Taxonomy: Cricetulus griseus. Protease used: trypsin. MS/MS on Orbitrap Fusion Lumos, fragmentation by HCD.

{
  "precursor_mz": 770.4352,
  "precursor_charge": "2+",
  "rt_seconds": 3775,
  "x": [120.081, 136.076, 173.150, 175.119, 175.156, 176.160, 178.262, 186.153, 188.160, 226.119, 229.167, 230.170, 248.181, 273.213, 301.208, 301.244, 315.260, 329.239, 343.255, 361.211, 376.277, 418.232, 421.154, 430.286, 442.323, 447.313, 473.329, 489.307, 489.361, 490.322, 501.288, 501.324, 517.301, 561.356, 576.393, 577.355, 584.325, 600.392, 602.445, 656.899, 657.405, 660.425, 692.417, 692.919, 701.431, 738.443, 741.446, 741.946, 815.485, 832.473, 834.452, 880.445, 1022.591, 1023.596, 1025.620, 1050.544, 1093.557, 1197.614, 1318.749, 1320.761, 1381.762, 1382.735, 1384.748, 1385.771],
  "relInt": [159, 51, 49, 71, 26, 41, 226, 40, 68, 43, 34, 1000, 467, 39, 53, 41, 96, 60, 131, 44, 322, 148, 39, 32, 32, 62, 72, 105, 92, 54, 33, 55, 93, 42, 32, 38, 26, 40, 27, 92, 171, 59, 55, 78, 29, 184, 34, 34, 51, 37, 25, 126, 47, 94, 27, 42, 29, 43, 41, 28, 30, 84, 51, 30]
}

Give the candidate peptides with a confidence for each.
(+229.16)-LFSMGDVNAK(+229.16)
Certainty: confident

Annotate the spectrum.
* 120.081 = imm. F
* 230.170 = tag ion
* 315.260 = a1
* 343.255 = b1
* 376.277 = y1
* 430.286 = y2-NH3
* 447.313 = y2
* 490.322 = b2
* 561.356 = y3
* 577.355 = b3
* 660.425 = y4
* 832.473 = y6
* 880.445 = b6
* 1050.544 = y8
* 1093.557 = b8
* 1197.614 = y9

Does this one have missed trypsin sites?
The peptide contains none.

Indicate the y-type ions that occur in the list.
y1, y2, y3, y4, y6, y8 and y9.